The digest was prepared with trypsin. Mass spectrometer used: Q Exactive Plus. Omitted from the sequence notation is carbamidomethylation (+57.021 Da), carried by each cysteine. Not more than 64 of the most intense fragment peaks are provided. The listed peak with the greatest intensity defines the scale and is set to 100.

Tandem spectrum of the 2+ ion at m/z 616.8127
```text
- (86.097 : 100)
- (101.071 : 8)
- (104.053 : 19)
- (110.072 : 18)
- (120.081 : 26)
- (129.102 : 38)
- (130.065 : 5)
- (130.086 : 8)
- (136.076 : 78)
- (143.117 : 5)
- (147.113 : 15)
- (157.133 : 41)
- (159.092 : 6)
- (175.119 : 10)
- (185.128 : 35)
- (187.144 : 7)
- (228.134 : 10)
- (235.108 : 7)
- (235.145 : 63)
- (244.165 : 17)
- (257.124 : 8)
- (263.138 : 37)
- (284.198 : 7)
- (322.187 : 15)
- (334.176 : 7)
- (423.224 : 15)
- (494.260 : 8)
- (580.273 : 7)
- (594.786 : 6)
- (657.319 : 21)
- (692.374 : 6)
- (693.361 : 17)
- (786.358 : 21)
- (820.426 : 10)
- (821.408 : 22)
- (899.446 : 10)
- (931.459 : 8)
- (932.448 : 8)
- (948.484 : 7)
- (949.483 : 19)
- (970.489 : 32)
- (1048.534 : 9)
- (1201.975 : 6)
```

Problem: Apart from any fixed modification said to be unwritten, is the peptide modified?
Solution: Nope.

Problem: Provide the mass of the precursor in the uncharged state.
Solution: From (m/z − 1.00728) × 2 we get 1231.611 Da.

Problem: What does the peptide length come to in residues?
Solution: The peptide has 10 residues.

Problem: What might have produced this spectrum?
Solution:
- VYALEYAFEK (0.99)

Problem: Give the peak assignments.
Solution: 86.097 imm. L/I, 120.081 imm. F, 129.102 y1-H2O+, 130.086 y1-NH3+, 136.076 imm. Y, 147.113 y1+, 157.133 AL-CO internal, 185.128 AL internal, 235.108 YA internal, 235.145 a2+, 263.138 b2+, 334.176 b3+, 423.224 y3+, 494.260 y4+, 657.319 y5+, 786.358 y6+, 899.446 y7+, 970.489 y8+

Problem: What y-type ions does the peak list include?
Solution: y1, y3, y4, y5, y6, y7 and y8.

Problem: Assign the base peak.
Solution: The m/z 86.097 peak is imm. L/I, meaning the immonium ion of leucine or isoleucine.

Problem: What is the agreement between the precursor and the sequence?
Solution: Theory gives m/z 616.8135; the error is then -1.3 ppm.